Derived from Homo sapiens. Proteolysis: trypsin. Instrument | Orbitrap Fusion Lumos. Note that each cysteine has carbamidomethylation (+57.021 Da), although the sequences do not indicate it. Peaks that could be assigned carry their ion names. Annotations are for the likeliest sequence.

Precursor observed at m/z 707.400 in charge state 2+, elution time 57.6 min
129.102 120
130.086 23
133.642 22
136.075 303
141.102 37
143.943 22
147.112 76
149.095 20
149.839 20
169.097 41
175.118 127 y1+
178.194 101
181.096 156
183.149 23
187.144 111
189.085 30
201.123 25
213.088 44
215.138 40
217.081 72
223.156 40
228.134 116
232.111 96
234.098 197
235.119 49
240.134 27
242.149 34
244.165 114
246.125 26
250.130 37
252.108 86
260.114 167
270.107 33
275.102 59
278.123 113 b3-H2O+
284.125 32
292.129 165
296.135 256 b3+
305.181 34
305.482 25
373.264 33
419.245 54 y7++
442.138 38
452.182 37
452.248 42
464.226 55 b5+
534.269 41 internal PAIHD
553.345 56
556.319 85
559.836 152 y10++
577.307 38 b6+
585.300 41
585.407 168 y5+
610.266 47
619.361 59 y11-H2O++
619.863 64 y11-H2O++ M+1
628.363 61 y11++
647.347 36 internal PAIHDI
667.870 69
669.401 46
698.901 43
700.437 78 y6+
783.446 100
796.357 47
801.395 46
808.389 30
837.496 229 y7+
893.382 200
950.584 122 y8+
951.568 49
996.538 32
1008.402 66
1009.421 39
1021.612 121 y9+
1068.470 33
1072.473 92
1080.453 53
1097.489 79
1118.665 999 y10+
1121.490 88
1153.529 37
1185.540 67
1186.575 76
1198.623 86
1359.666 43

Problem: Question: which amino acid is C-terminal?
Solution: R, that is, arginine.

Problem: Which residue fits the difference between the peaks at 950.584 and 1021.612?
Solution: Here the gap is 71.028, a match for alanine (A) with its residue mass of 71.037.

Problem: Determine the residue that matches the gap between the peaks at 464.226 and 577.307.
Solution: A difference of 113.081 is observed; it matches leucine or isoleucine (L/I), residue mass 113.084.

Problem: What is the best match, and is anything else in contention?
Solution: GTHPAIHDILALR (confidence 99%)

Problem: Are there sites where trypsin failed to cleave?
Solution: No missed sites.

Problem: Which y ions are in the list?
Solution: y1, y5, y6, y7, y8, y9, y10 and y11.

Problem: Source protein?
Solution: LETM1 domain-containing protein 1 (LETMD1, Q6P1Q0), residues 224 to 236.

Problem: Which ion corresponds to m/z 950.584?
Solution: It is y8+ at m/z 950.584: the last 8 residues (IHDILALR), charge 1+.